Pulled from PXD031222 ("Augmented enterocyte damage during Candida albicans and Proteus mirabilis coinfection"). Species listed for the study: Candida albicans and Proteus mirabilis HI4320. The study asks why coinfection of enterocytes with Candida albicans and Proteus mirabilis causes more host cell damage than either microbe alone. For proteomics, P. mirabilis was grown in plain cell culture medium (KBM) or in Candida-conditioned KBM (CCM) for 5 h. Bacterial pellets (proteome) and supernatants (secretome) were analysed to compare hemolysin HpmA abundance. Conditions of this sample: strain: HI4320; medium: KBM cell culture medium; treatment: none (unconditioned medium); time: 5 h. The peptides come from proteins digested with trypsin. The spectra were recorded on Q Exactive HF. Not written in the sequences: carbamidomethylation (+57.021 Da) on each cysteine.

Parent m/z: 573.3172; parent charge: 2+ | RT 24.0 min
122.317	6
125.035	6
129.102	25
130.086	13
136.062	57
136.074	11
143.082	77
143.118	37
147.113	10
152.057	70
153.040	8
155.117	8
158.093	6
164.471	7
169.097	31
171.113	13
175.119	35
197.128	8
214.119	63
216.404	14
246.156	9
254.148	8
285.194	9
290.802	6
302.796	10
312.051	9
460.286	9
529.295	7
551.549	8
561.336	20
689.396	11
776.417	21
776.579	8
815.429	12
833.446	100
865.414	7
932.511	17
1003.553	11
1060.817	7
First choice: AAAVGSQTTLAR (0.99)
Modifications: none
Chemical formula: C47H84N16O17
Monoisotopic mass: 1144.6200 Da
Backbone bonds with an ion: 8 of 11
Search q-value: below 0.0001
Protein match: Copper-exporting P-type ATPase (copA, B4F1P1)
Annotation: {"b(2)": 143.08, "AV-CO internal": 143.12, "y(1)-NH3": 158.09, "AV internal": 171.11, "y(1)": 175.12, "b(3)": 214.12, "y(2)": 246.16, "y(4)": 460.29, "y(5)": 561.34, "y(6)": 689.40, "y(8)-H2O": 815.43, "y(8)": 833.45, "y(9)": 932.51, "y(10)": 1003.55}